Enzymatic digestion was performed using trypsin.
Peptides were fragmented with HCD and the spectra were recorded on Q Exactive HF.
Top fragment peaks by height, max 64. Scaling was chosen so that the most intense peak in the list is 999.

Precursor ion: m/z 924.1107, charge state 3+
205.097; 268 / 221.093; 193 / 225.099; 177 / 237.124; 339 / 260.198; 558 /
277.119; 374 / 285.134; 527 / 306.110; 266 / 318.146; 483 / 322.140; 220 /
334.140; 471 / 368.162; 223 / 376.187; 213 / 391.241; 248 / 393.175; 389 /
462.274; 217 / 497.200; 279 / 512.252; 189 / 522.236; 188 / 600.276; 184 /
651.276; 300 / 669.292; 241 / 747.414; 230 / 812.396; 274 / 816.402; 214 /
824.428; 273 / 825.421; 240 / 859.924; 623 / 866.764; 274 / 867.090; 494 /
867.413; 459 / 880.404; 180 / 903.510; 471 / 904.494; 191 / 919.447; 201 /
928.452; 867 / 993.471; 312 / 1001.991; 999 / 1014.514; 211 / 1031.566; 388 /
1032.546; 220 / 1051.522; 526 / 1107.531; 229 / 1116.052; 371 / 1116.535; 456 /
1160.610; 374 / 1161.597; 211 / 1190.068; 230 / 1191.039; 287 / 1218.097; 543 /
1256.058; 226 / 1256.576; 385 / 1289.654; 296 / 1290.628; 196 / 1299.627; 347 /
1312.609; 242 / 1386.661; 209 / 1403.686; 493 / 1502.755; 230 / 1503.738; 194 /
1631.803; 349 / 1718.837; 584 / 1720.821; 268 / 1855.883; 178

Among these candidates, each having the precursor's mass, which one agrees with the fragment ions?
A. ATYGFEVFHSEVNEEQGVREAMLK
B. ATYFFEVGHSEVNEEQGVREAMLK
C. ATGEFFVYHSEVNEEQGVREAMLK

Answer A: ATYGFEVFHSEVNEEQGVREAMLK.

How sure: near certain, 99%
Fragment ions:
* 205.097 = int(GF)
* 221.093 = int(YG)
* 225.099 = int(HS)
* 260.198 = y2
* 277.119 = int(FE)
* 285.134 = int(FH)
* 318.146 = b3-H2O
* 322.140 = int(TYG)
* 334.140 = int(GFE)
* 368.162 = int(YGF)
* 376.187 = int(FEV)
* 391.241 = y3
* 393.175 = b4
* 462.274 = y4
* 497.200 = int(YGFE)
* 522.236 = b5-H2O
* 651.276 = b6-H2O
* 669.292 = b6
* 747.414 = y6
* 812.396 = y21+++
* 816.402 = y14++
* 859.924 = y15++
* 903.510 = y8
* 919.447 = y16-H2O++
* 928.452 = y16++
* 993.471 = y17-NH3++
* 1001.991 = y17++
* 1031.566 = y9
* 1051.522 = y18++
* 1107.531 = y19-NH3++
* 1116.052 = y19++
* 1160.610 = y10
* 1218.097 = y21++
* 1256.058 = b22++
* 1289.654 = y11
* 1290.628 = y22-H2O++
* 1299.627 = y22++
* 1312.609 = b23++
* 1386.661 = y12-NH3
* 1403.686 = y12
* 1502.755 = y13
* 1631.803 = y14
* 1718.837 = y15
* 1855.883 = y16